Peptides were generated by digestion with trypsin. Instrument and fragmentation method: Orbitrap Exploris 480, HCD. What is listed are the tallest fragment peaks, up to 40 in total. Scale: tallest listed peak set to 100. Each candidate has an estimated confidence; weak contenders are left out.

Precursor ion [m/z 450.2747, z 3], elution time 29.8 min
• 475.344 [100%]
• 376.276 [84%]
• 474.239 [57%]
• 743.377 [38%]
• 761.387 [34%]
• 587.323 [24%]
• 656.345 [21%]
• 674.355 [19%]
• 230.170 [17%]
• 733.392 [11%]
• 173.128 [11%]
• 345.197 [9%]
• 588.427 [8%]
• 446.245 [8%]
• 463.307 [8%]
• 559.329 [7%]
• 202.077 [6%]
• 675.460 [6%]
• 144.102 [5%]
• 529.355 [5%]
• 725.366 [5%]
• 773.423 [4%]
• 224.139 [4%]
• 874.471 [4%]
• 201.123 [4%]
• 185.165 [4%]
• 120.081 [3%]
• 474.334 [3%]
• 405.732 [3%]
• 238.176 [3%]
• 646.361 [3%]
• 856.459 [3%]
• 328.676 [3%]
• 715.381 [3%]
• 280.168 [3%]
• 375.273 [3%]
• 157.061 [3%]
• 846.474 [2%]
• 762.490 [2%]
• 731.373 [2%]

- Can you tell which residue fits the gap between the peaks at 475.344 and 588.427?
  The gap is 113.083, which matches leucine or isoleucine (L/I), residue mass 113.084.

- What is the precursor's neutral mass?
  1347.802 Da = 3 × (m/z − 1.00728).

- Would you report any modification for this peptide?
  Yes. What should be reported: a TMT 6/10/11-plex tag on the N-terminus and a TMT 6/10/11-plex tag on K8.

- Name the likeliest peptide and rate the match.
  [TMT6plex]-DEISSIVK[TMT6plex] 99%

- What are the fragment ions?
  173.128 -> int IS-CO, 201.123 -> int IS, 230.170 -> cleaved tag, 238.176 -> y2^2, 345.197 -> b1, 376.276 -> y1, 446.245 -> a2, 474.239 -> b2, 475.344 -> y2, 559.329 -> a3, 587.323 -> b3, 588.427 -> y3, 646.361 -> a4, 656.345 -> b4-H2O, 674.355 -> b4, 675.460 -> y4, 733.392 -> a5, 743.377 -> b5-H2O, 761.387 -> b5, 762.490 -> y5, 846.474 -> a6, 856.459 -> b6-H2O, 874.471 -> b6

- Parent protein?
  histidine kinase (EU348_07435, A0A411DKY7, Chryseobacterium indologenes), residues 418 to 425 (shared; other genes: 1).

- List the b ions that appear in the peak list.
  b1, b2, b3, b4, b5 and b6.

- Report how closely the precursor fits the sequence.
  Calculated m/z 450.2745 implies an error of +0.6 ppm.